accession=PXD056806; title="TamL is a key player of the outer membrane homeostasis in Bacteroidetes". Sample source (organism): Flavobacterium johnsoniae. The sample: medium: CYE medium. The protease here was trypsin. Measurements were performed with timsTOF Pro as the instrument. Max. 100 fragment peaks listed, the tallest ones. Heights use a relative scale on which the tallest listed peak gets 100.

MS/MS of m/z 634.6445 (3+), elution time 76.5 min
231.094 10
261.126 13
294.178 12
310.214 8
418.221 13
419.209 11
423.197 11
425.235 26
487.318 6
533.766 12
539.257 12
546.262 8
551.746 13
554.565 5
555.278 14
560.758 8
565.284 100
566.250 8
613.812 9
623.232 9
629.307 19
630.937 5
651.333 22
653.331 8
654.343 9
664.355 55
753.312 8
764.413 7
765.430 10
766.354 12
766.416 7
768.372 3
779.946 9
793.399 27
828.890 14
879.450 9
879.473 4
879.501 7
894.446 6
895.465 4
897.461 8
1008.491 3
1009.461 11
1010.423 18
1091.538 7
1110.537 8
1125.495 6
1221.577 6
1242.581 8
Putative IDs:
* LPVDPEIDETEVFWGR - 0.99
Theoretical neutral mass: 1900.9207 Da | Intensity explained: 47% | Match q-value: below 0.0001 | Precursor neutral mass: 1900.912 Da | Stretches of unproven order: L1-V3, P5-E6, W14-R16
Marked peaks: y(3) +WGR = 418.221; y(4) +F = 565.284; y(5) +V = 664.355; y(6) +E = 793.399; y(7) +T = 894.446; b(3) +LPV = 310.214; b(4) +D = 425.235; b(6) +PE = 651.333; b(7) +I = 764.413; b(8) +D = 879.450; b(9) +E = 1008.491; y(9)-H2O²⁺ = 560.758; b(10)-H2O = 1091.538